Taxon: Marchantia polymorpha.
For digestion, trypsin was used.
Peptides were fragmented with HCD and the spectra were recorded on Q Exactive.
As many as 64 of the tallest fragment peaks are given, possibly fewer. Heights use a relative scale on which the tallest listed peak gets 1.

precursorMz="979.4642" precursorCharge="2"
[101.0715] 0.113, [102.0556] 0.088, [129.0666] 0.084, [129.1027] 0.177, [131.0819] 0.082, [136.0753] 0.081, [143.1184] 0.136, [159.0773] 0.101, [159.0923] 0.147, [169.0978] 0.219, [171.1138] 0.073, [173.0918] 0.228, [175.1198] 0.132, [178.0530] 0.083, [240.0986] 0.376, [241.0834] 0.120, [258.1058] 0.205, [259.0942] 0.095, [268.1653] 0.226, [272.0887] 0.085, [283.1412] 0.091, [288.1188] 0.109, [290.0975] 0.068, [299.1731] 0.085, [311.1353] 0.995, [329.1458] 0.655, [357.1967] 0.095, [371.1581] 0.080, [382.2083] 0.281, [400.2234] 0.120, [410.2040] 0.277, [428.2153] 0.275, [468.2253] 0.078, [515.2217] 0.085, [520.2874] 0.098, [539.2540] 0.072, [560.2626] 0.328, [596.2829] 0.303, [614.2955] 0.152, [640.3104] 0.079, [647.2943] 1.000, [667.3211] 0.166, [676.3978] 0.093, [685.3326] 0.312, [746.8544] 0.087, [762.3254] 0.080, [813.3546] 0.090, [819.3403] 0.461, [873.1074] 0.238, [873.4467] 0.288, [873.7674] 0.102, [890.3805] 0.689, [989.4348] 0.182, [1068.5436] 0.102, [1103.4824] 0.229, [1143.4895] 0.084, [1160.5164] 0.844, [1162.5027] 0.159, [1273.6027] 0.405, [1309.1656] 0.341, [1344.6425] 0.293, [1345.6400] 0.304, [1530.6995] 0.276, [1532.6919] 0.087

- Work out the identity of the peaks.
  {"imm Q": 101.07, "a1+": 102.06, "int. AG": 129.07, "int. AV-CO": 143.12, "imm W": 159.09, "int. AV": 171.11, "y1+": 175.12, "b2-H2O+": 240.10, "b2-NH3+": 241.08, "b2+": 258.11, "int. QAV": 299.17, "b3-H2O+": 311.14, "b3+": 329.15, "a4+": 400.22, "b4-H2O+": 410.20, "b4+": 428.22, "y4+": 560.26, "b5-H2O+": 596.28, "b5+": 614.30, "y5+": 647.29, "b6-H2O+": 667.32, "b6+": 685.33, "y6+": 762.33, "y7+": 819.34, "y8+": 890.38, "y9+": 989.43, "b10+": 1068.54, "y10+": 1103.48, "y11-NH3+": 1143.49, "y11+": 1160.52, "y12+": 1273.60, "y13+": 1344.64, "y13+ isotope": 1345.64, "y14+": 1530.70}

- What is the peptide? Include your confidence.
  EQAVWALGNVAGDSPQC(cam)R (confidence 99%)

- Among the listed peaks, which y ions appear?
  y1, y4, y5, y6, y7, y8, y9, y10, y11, y12, y13 and y14.

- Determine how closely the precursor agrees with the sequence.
  m/z calculated: 979.4629. Resulting error: +1.3 ppm.

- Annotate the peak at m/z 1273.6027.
  m/z 1273.6027 is assigned as y12+, that is, the last 12 residues (LGNVAGDSPQCR), charge 1+.